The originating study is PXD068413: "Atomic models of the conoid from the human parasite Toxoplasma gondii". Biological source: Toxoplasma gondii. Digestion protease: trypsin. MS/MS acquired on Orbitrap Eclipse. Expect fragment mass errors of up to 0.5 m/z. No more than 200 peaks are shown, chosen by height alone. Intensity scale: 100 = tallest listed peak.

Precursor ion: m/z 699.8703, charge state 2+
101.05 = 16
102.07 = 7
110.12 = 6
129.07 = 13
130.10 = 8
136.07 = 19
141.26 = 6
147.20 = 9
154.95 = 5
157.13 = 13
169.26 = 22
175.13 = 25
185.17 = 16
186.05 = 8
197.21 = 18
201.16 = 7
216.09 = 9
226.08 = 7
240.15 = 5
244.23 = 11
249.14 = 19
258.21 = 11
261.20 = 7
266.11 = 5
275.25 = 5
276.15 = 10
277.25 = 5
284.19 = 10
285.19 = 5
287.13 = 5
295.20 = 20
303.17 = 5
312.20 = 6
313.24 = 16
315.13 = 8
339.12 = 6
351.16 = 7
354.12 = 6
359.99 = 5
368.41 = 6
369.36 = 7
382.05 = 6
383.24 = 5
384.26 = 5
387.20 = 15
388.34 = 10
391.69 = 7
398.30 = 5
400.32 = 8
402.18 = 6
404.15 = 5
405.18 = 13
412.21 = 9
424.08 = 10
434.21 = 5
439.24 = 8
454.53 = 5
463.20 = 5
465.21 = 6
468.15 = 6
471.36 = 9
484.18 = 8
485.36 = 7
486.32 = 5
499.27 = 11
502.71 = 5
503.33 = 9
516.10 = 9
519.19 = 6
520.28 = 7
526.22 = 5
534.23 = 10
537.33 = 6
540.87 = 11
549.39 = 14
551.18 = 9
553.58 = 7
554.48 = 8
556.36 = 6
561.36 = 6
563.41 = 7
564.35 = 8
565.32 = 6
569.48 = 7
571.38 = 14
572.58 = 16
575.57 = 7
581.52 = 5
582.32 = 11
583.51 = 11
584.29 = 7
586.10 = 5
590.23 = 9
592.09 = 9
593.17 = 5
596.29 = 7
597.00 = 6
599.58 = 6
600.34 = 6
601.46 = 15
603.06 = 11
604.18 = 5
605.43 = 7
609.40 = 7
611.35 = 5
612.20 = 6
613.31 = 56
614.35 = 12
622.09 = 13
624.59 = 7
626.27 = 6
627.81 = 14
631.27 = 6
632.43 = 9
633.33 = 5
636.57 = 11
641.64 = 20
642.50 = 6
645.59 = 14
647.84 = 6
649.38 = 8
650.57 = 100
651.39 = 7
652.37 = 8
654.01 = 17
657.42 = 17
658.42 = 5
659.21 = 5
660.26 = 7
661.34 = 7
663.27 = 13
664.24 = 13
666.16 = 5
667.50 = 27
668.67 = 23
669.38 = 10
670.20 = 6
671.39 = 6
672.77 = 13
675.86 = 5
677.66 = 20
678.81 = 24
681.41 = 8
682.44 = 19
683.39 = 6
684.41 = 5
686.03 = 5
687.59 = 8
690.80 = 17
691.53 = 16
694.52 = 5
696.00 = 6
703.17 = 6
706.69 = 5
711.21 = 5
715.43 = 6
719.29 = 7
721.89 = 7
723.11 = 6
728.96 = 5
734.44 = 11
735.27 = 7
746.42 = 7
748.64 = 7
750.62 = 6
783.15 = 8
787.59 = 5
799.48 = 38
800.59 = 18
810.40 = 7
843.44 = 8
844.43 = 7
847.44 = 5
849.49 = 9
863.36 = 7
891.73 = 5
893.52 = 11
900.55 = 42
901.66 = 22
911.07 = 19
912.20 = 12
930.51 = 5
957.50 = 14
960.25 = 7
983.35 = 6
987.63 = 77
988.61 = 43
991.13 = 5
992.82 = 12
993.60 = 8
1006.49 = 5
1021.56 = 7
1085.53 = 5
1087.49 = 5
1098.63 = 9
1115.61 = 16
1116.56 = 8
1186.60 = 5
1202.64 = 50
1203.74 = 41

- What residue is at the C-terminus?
  Arginine [R].

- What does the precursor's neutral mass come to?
  It is 1397.726 Da, since (m/z − 1.00728) × 2 gives that value.

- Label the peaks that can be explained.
  175.13	y1
613.31	y5
799.48	y7
900.55	y8
987.63	y9
1115.61	y10
1202.64	y11
650.57	y12^2+
197.21	b2
284.19	b3
412.21	b4
499.27	b5
157.13	y1-H2O
1098.63	y10-NH3
582.32	b6-H2O
681.41	b7-H2O
169.26	a2
471.36	a5
682.44	y6-H2O or b7-NH3
690.80	parent-H2O^2+
614.35	y5 13C
800.59	y7 13C
901.66	y8 13C
988.61	y9 13C
1116.56	y10 13C
1203.74	y11 13C

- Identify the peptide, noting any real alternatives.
  VPSQSTVSPQNVR, very high

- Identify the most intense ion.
  The peak at m/z 650.57 belongs to y12^2+, i.e. the last 12 residues (PSQSTVSPQNVR), charge 2+.